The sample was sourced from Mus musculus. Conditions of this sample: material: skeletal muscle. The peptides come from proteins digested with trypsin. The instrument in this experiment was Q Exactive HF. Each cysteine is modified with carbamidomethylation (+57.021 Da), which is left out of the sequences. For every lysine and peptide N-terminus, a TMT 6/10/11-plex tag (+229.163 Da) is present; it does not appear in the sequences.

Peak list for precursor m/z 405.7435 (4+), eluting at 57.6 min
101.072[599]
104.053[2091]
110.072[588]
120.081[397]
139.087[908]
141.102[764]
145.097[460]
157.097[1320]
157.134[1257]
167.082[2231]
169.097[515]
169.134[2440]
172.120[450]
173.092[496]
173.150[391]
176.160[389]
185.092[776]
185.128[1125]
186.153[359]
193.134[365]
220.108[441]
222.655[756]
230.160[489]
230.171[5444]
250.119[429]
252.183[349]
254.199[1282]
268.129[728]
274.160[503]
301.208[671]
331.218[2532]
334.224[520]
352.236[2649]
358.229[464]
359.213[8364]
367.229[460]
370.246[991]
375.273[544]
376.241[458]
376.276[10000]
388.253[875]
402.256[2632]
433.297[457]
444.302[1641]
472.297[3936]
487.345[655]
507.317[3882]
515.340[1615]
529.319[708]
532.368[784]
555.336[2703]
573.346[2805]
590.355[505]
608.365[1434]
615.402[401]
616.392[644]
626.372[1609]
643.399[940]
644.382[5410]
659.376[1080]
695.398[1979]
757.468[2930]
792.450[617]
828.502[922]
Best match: EITALAPSTMK
Est. probability: 99%
Monoisotopic mass: 1618.9370 Da
Mass error: +4.9 ppm
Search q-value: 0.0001
Observed mass: 1618.945 Da
Identified fragments: y_1 (376.28), y_2 (507.32), y_3 (608.37), y_4 (695.40), y_5 (792.45), b_1 (359.21), b_2 (472.30), b_3 (573.35), b_4 (644.38), b_5 (757.47), b_6 (828.50), y_3-H2O (590.36), b_3-H2O (555.34), b_4-H2O (626.37), a_1 (331.22), a_2 (444.30), a_4 (616.39), internal-AP-CO (141.10), internal-TA-CO (145.10), internal-PS-CO (157.10), internal-AL-CO (157.13), internal-PS-H2O (167.08), internal-AP (169.10), internal-TA (173.09), internal-PS (185.09), internal-AL (185.13), imm(M) (104.05), cleaved tag (230.17)